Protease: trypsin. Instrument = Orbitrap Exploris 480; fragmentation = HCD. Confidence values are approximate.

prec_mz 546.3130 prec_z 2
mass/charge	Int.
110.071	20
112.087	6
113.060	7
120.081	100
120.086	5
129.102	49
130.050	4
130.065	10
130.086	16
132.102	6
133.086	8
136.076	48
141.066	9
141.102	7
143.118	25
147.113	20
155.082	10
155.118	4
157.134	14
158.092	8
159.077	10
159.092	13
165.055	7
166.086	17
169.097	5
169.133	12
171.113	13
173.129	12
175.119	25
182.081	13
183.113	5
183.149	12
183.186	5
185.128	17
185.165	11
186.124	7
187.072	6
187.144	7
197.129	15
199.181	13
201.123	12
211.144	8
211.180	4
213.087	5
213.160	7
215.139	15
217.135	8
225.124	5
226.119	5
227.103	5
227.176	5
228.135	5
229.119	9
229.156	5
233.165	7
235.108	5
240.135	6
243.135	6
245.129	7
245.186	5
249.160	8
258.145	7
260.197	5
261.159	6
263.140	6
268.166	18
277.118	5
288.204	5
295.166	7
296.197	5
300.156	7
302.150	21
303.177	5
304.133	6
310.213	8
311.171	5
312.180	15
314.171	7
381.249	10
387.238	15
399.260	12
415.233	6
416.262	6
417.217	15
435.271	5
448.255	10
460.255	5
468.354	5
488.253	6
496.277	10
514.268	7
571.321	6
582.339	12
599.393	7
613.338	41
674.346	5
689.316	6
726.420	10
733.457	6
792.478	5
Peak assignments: 136.076 [imm(Y)] | 182.081 [y1] | 183.113 [b2-CH4SO] | 240.135 [b3-CH4SO] | 295.166 [y2] | 304.133 [b3] | 417.217 [b4] | 514.268 [b5] | 613.338 [b6] | 726.420 [b7] | 733.457 [b8-CH4SO]
ID: VM[Oxidation]GLPVIAIY
Estimated probability: 85%
Could also be: other, probability 15%
PTMs: oxidation on M2
Molecular formula: C52H86N10O13S
Error: +1.6 ppm
Intensity explained: 15%
Bonds covered: 7 of 9
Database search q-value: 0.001
Precursor neutral mass: 1090.611 Da
Termini: one end was not made by the enzyme